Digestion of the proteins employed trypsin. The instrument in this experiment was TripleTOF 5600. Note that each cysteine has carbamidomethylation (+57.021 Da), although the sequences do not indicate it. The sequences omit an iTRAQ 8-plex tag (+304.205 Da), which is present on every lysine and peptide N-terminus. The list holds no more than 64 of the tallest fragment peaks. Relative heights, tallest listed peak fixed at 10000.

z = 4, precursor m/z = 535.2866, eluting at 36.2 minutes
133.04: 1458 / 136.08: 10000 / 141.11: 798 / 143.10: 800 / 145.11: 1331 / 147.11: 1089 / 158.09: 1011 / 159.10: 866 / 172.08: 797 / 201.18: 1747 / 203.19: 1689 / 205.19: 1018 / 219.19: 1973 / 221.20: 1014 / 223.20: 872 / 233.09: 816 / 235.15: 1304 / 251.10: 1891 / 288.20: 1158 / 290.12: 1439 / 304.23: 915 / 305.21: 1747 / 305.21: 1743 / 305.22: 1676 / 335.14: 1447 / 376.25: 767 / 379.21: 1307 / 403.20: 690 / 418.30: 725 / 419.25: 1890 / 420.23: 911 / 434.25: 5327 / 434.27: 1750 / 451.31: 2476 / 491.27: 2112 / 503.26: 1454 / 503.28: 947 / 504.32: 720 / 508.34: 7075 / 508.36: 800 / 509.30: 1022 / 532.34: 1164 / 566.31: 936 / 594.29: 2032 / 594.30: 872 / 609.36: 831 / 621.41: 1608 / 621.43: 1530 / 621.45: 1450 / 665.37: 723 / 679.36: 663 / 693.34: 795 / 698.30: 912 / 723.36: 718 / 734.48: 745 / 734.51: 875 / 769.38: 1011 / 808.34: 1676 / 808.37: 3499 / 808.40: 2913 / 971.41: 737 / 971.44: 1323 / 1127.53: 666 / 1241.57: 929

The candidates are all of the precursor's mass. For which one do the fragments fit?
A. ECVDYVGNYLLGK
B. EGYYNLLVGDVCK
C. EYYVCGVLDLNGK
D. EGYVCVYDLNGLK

ECVDYVGNYLLGK, listed as A.

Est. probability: 99%
Fragment matches:
m/z 133.04: imm. C(cam)
m/z 136.08: imm. Y
m/z 434.25: b1
m/z 451.31: y1
m/z 508.34: y2
m/z 594.29: b2
m/z 621.43: y3
m/z 665.37: a3
m/z 693.34: b3
m/z 734.51: y4
m/z 808.37: b4
m/z 971.44: b5
m/z 1127.53: b7
m/z 1241.57: b8